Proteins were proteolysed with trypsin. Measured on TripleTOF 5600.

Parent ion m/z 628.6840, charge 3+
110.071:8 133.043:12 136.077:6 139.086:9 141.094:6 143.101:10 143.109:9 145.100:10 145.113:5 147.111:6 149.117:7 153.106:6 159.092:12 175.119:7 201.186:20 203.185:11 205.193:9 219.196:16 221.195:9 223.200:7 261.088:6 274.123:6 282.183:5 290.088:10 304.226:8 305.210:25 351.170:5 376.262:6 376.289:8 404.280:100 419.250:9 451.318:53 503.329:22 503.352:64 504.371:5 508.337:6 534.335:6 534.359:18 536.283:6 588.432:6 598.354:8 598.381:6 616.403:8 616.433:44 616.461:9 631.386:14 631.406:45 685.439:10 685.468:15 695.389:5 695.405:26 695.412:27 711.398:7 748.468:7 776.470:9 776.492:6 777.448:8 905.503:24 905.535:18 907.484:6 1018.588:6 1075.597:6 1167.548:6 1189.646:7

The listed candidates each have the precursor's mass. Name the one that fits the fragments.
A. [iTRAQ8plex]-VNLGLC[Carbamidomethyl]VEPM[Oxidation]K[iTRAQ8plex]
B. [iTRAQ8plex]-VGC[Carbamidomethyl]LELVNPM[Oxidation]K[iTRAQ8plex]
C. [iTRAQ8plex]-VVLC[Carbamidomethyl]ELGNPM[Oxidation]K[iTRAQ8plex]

C
Match counts for b and y ions: 6 for A, 6 for B and 11 for C.

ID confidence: 0.99
Annotation:
m/z 451.318: y1+
m/z 598.354: y2+
m/z 695.405: y3+
m/z 404.280: b1+
m/z 503.352: b2+
m/z 616.433: b3+
m/z 776.470: b4+
m/z 905.503: b5+
m/z 1018.588: b6+
m/z 1075.597: b7+
m/z 1189.646: b8+
m/z 631.406: y3-CH4SO+
m/z 376.289: a1+
m/z 588.432: a3+
m/z 748.468: a4+
m/z 274.123: internal LC[Carbamidomethyl]
m/z 133.043: immonium C(cam)
m/z 305.210: tag ion